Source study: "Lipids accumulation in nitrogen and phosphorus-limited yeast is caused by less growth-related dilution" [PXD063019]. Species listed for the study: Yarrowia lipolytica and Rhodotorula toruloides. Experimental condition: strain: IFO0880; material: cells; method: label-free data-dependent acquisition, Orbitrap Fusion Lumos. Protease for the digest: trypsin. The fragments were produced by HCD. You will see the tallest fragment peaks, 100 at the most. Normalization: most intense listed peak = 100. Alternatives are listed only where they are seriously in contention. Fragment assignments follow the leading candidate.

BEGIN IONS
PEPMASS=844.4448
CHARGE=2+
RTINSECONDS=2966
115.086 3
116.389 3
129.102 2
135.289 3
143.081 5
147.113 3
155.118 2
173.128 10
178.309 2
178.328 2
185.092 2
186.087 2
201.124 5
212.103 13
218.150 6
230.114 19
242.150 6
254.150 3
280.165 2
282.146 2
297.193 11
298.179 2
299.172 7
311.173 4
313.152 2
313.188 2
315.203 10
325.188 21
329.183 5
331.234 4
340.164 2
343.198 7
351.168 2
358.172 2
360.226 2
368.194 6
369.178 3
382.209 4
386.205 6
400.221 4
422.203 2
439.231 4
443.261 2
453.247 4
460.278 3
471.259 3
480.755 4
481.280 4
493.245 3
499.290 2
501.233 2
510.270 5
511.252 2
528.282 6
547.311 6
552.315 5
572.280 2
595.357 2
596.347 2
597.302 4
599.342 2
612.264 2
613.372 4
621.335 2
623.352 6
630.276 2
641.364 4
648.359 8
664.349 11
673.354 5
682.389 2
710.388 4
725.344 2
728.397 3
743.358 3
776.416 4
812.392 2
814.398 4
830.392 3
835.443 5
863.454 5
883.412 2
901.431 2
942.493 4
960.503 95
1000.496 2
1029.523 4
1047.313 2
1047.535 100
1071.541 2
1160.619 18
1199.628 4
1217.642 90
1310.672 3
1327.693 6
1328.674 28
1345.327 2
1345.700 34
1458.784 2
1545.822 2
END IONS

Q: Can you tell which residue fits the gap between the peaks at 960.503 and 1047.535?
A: The peaks are 87.032 apart, matching serine (S) with residue mass 87.032.

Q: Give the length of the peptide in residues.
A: 17 amino acid residues.

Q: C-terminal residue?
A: K = lysine.

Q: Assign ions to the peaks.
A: 147.113 [y1] | 218.150 [y2] | 331.234 [y3] | 460.278 [y4] | 547.311 [y5] | 648.359 [y6] | 776.416 [y7] | 863.454 [y8] | 960.503 [y9] | 480.755 [y9++] | 1047.535 [y10] | 1160.619 [y11] | 1217.642 [y12] | 1345.700 [y13] | 673.354 [y13++] | 1458.784 [y14] | 1545.822 [y15] | 143.081 [b2] | 230.114 [b3] | 343.198 [b4] | 471.259 [b5] | 528.282 [b6] | 641.364 [b7] | 728.397 [b8] | 129.102 [y1-H2O] | 201.124 [y2-NH3] | 942.493 [y9-H2O] | 1029.523 [y10-H2O] | 1199.628 [y12-H2O] | 1327.693 [y13-H2O] | 1328.674 [y13-NH3] | 664.349 [y13-H2O++] | 212.103 [b3-H2O] | 325.188 [b4-H2O] | 453.247 [b5-H2O] | 510.270 [b6-H2O] | 511.252 [b6-NH3] | 623.352 [b7-H2O] | 710.388 [b8-H2O] | 115.086 [a2] | 315.203 [a4] | 443.261 [a5] | 613.372 [a7] | 835.443 [precursor-H2O++] | 185.092 [int. SP] | 186.087 [int. QG] | 242.150 [int. IQ] | 280.165 [int. LSP-H2O] | 298.179 [int. LSP] | 299.172 [int. IQG] | 311.173 [int. SIQ-H2O] | 313.152 [int. PSQ] | 329.183 [int. SIQ] | 386.205 [int. SIQG] | 400.221 [int. ASIQ] | 501.233 [int. PSQTS] | 630.276 [int. PSQTSE]

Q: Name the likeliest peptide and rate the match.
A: AASIQGLSPSQTSELAK - near certain